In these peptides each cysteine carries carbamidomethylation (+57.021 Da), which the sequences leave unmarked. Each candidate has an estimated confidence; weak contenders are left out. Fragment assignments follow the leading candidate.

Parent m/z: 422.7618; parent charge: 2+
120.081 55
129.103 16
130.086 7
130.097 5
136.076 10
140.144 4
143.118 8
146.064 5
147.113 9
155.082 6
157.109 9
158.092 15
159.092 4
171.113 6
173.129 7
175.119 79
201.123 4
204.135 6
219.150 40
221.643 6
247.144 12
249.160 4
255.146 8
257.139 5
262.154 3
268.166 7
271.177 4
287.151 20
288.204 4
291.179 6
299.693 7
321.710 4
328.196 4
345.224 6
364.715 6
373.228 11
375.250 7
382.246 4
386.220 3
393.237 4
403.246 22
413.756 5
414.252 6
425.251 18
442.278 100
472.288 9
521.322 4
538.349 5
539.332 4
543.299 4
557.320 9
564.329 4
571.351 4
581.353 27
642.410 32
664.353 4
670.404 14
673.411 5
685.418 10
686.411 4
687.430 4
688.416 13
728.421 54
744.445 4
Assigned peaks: 175.119 y1, 288.204 y2, 345.224 y3, 688.416 y6, 557.320 b5, 670.404 b6, 157.109 y1-H2O, 158.092 y1-NH3, 271.177 y2-NH3, 328.196 y3-NH3, 642.410 a6, 413.756 prec-H2O²⁺, 414.252 prec-NH3²⁺
Assignment: RLVMGLR
Estimated confidence: leaning
Runners-up: GVRIMIR [doubtful]
More than one sequence is compatible with the scan.

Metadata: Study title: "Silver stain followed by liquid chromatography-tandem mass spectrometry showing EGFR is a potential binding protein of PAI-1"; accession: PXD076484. Sample: Homo sapiens. Conditions of this sample: strain: Panc-1; material: pancreatic ductal adenocarcinoma cells; treatment: pull-down with bait Flag-PAI-1; extract: anti-Flag immunoprecipitate. Proteins were digested with trypsin. Instrument: Q Exactive Plus, HCD.